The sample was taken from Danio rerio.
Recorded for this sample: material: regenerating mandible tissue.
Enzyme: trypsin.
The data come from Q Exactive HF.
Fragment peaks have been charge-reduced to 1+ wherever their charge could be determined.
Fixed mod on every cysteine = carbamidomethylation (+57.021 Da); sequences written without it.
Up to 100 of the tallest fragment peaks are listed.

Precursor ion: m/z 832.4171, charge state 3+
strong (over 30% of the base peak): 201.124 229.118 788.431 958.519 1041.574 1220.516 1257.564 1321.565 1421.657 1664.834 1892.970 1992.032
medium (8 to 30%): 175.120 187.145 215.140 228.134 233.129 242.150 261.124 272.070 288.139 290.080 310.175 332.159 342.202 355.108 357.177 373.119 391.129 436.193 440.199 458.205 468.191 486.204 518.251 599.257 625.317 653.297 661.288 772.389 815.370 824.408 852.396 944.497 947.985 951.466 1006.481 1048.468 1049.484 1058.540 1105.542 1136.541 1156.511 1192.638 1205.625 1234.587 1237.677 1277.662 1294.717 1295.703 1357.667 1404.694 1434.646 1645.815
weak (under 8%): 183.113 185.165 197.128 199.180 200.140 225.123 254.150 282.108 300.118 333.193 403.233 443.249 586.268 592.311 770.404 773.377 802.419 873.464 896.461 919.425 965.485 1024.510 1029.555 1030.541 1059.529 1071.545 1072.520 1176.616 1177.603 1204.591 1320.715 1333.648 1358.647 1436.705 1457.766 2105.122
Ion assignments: [(333.193, "y2"), (592.311, "y5"), (788.431, "y7"), (1041.574, "y10"), (1294.717, "y13"), (1892.970, "y18"), (1992.032, "y19"), (2105.122, "y20"), (290.080, "b2"), (391.129, "b3"), (272.070, "b2-H2O"), (373.119, "b3-H2O"), (486.204, "b4-H2O"), (254.150, "int GPV"), (436.193, "int PSNH"), (599.257, "int PSNHY")]
First choice: ECTIVPSNHYGPVPGVPVGTTWK
Conf.: 99%
Mods: only the fixed ones | Elemental formula: C113H171N29O33S | Theoretical neutral mass: 2494.2315 Da | Precursor mass error: -0.8 ppm | Matched intensity: 26%